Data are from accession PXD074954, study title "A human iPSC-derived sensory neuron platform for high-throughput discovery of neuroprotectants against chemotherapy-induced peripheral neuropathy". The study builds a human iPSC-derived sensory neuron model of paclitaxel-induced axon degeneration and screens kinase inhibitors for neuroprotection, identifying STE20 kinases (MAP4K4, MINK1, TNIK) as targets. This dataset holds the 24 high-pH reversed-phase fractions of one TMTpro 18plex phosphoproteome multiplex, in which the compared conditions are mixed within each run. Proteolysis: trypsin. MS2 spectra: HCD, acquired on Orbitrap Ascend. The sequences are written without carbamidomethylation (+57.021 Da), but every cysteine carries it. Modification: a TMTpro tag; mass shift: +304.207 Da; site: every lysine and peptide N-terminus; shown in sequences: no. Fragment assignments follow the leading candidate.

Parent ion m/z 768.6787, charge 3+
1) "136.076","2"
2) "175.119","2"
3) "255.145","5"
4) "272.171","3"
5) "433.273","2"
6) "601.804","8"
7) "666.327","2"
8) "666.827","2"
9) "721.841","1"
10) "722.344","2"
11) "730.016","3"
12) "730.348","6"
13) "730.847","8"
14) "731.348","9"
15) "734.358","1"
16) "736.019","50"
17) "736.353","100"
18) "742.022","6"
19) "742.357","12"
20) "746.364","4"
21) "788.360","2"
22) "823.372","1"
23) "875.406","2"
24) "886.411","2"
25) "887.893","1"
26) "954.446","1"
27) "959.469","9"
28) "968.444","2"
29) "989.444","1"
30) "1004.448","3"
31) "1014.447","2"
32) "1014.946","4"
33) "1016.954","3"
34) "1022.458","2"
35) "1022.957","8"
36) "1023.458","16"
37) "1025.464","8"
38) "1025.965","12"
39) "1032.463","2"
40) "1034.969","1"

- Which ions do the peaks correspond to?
  136.076: immonium Y, 175.119: y1, 255.145: y2-NH3, 272.171: y2, 433.273: b1, 601.804: y10++, 666.327: y11++, 666.827: y11++ isotope, 721.841: y12-H2O++, 722.344: y12-H2O++ isotope, 730.847: y12++, 731.348: y12++ isotope, 734.358: y6, 736.019: parent-H3PO4+++, 736.353: parent-H3PO4+++ isotope, 746.364: b4-H3PO4, 788.360: y13++, 875.406: b5-H3PO4, 886.411: b13-H3PO4++, 959.469: y8, 1004.448: b6-H3PO4

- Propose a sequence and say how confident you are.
  1. QES[Phospho]DEESRPQNANYPR - confident

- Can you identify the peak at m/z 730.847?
  Peak m/z 730.847 -> y12++: the last 12 residues (EESRPQNANYPR), charge 2+.